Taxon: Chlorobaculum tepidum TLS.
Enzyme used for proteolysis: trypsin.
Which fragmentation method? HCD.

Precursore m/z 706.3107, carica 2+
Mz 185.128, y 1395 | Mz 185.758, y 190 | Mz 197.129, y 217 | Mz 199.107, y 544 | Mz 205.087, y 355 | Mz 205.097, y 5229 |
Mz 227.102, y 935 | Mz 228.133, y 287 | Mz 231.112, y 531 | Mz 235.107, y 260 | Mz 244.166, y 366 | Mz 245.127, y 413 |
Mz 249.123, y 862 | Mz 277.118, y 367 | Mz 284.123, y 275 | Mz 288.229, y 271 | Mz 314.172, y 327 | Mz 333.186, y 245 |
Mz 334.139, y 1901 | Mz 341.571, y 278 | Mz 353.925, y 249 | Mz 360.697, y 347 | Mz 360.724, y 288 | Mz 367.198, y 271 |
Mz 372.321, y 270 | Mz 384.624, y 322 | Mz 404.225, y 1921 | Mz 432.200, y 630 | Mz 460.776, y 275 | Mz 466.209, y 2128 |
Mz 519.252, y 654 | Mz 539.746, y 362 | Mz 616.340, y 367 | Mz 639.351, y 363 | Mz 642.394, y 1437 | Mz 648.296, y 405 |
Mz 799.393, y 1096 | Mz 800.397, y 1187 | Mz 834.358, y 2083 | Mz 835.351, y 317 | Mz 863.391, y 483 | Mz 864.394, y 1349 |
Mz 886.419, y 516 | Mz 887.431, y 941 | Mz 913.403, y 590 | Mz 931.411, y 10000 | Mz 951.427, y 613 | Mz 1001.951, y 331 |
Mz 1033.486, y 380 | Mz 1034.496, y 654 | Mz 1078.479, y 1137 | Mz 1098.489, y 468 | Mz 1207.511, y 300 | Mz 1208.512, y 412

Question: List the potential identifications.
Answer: GFEFPEGEDAASR
Estimated confidence: near certain

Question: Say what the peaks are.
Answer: 333.186 [y3], 404.225 [y4], 519.252 [y5], 648.296 [y6], 834.358 [y8], 931.411 [y9], 466.209 [y9 2+], 1078.479 [y10], 539.746 [y10 2+], 1207.511 [y11], 205.097 [b2], 334.139 [b3], 245.127 [y2-NH3], 913.403 [y9-H2O], 199.107 [internal-PE-CO], 227.102 [internal-PE], 249.123 [internal-FE-CO], 277.118 [internal-FE], 284.123 [internal-PEG], 1208.512 [y11 13C]

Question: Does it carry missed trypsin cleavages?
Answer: Missed sites: 0.